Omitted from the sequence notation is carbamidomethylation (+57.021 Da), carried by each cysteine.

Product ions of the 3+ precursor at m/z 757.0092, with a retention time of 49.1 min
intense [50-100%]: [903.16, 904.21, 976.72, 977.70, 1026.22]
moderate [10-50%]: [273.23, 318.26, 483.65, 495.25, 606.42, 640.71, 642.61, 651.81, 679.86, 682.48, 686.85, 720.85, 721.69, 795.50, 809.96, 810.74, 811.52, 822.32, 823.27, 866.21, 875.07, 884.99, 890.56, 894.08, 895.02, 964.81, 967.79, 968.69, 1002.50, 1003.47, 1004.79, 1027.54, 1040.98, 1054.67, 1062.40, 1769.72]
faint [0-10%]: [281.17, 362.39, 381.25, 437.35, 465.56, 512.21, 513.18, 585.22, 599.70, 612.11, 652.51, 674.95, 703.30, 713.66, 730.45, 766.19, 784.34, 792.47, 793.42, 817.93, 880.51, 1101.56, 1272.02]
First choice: FAVFGESSSSGTEMNN(deam)KNFSK 0.30; else FAVFGESSSSGTEMN(deam)NKNFSK 0.25; else FAVFGESSSSGTEMNNKN(deam)FSK 0.25
Protein match: Tubulin polymerization promoting protein family member 2 (TPPP2, A0A8D0QLY7) | Location: 12-32 | Organism: Sus scrofa | Observed mass: 2268.006 Da
Annotation (first sequence): y17++ = 903.16 | y18++ = 976.72 | y19++ = 1026.22 | y15++ = 809.96 | y17-H2O++ = 894.08 | y5-NH3 = 606.42 | b3 = 318.26 | b20++ = 1062.40 | y4 = 495.25 | a4 = 437.35 | y3 = 381.25 | y13-H2O++ = 713.66

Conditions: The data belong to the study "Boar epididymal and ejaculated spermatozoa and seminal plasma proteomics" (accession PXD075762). Species: Sus scrofa domesticus. The sample was digested using trypsin. The instrument in this experiment was LTQ Orbitrap Velos; ions were fragmented by CID. Fragment tolerance: 0.5 m/z.